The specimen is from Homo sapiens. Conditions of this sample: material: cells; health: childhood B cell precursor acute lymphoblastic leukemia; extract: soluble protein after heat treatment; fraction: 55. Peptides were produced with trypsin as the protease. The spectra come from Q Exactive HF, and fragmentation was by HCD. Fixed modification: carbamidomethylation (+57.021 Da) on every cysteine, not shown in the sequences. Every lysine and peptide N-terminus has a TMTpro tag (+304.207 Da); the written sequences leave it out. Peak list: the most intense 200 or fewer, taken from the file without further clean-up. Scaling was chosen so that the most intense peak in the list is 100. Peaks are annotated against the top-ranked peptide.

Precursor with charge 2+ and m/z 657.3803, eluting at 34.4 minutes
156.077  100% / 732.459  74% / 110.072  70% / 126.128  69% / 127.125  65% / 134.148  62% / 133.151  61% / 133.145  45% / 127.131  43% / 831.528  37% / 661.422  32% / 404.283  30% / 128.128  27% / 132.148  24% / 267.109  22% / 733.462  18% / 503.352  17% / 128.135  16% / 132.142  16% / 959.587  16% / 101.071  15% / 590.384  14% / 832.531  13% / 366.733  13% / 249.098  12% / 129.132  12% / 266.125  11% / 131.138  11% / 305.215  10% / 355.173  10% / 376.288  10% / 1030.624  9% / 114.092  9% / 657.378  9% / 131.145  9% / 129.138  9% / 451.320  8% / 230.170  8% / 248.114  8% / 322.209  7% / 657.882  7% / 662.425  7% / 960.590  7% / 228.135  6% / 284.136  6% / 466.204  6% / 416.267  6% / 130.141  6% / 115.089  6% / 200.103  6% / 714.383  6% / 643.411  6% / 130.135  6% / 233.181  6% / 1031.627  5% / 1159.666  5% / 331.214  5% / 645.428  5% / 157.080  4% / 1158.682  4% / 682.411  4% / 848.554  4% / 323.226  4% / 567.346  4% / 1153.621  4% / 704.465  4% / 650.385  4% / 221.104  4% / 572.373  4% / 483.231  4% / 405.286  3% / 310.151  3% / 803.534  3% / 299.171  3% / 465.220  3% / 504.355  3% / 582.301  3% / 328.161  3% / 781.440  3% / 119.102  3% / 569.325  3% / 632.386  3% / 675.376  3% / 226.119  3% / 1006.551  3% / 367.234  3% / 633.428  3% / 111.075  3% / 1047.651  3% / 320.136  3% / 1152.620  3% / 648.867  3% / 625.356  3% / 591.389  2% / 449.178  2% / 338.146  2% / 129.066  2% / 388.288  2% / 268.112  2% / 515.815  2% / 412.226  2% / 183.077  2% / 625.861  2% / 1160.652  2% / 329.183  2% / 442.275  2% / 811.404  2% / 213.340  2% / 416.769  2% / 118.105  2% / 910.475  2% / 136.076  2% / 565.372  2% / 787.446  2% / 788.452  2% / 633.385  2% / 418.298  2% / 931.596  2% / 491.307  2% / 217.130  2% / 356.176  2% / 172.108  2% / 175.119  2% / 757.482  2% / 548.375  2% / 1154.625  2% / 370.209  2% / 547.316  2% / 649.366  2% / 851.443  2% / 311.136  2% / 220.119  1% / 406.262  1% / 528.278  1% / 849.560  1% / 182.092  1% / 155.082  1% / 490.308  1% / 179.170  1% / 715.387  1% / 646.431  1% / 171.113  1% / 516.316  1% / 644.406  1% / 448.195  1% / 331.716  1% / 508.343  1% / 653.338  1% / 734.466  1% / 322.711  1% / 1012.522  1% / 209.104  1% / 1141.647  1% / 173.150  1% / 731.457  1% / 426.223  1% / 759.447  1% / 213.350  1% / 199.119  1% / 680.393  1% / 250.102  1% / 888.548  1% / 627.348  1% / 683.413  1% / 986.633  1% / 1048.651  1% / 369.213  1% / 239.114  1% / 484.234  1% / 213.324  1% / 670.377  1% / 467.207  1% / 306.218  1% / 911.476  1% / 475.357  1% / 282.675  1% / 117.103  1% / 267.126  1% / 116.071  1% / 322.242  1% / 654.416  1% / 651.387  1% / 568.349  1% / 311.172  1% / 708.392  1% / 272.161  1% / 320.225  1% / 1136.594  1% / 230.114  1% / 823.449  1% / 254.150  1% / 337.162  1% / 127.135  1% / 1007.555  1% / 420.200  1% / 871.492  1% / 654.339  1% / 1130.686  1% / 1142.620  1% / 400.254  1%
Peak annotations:
| m/z | ion |
|---|---|
| 156.077 | y1 +H |
| 284.136 | y2 +Q |
| 355.173 | y3 +A |
| 483.231 | y4 +Q |
| 582.301 | y5 +V |
| 653.338 | y6 +A |
| 811.404 | y8 +SA |
| 910.475 | y9 +V |
| 404.283 | b1 +V |
| 503.352 | b2 +V |
| 590.384 | b3 +S |
| 661.422 | b4 +A |
| 732.459 | b5 +A |
| 831.528 | b6 +V |
| 959.587 | b7 +Q |
| 1030.624 | b8 +A |
| 1158.682 | b9 +Q |
| 266.125 | y2-H2O |
| 267.109 | y2-NH3 |
| 337.162 | y3-H2O |
| 338.146 | y3-NH3 |
| 465.220 | y4-H2O |
| 466.204 | y4-NH3 |
| 572.373 | b3-H2O |
| 643.411 | b4-H2O |
| 1141.647 | b9-NH3 |
| 376.288 | a1 |
| 475.357 | a2 |
| 633.428 | a4 |
| 704.465 | a5 |
| 803.534 | a6 |
| 931.596 | a7 |
| 1130.686 | a9 |
| 648.867 | precursor-NH3 2+ |
| 657.378 | precursor 2+ |
| 171.113 | int. AV |
| 172.108 | int. QA-CO |
| 200.103 | int. QA |
| 228.135 | int. VQ |
| 230.114 | int. SAA |
| 299.171 | int. AVQ |
| 328.161 | int. QAQ |
| 329.183 | int. VSAA |
| 370.209 | int. AAVQ |
| 101.071 | immonium Q |
| 110.072 | immonium H |
| 305.215 | intact tag |
| 126.128 | tag reporter |
| 127.125 | tag reporter |
| 127.131 | tag reporter |
| 127.135 | tag reporter |
| 128.128 | tag reporter |
| 128.135 | tag reporter |
| 129.132 | tag reporter |
| 129.138 | tag reporter |
| 130.135 | tag reporter |
| 130.141 | tag reporter |
| 131.138 | tag reporter |
| 131.145 | tag reporter |
| 132.142 | tag reporter |
| 132.148 | tag reporter |
| 133.145 | tag reporter |
| 133.151 | tag reporter |
| 134.148 | tag reporter |
| 111.075 | immonium H iso1 |
| 157.080 | y1 iso1 |
| 267.126 | y2-H2O iso1 |
| 268.112 | y2-NH3 iso1 |
| 306.218 | intact tag iso1 |
| 356.176 | y3 iso1 |
| 405.286 | b1 iso1 |
| 467.207 | y4-NH3 iso1 |
| 484.234 | y4 iso1 |
| 504.355 | b2 iso1 |
| 591.389 | b3 iso1 |
| 649.366 | precursor-NH3 2+ iso1 |
| 654.339 | y6 iso1 |
| 657.882 | precursor 2+ iso1 |
| 662.425 | b4 iso1 |
| 733.462 | b5 iso1 |
| 734.466 | b5 iso2 |
| 832.531 | b6 iso1 |
| 911.476 | y9 iso1 |
| 960.590 | b7 iso1 |
| 1031.627 | b8 iso1 |
Sequences that fit: {"VVSAAVQAQH": "99%"}
Calculated mass: 1312.7424 Da
Precursor error: +2.8 ppm
Matched intensity: 80%
Cleavages seen: 9 of 9
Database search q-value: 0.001
Stretches of unproven order: none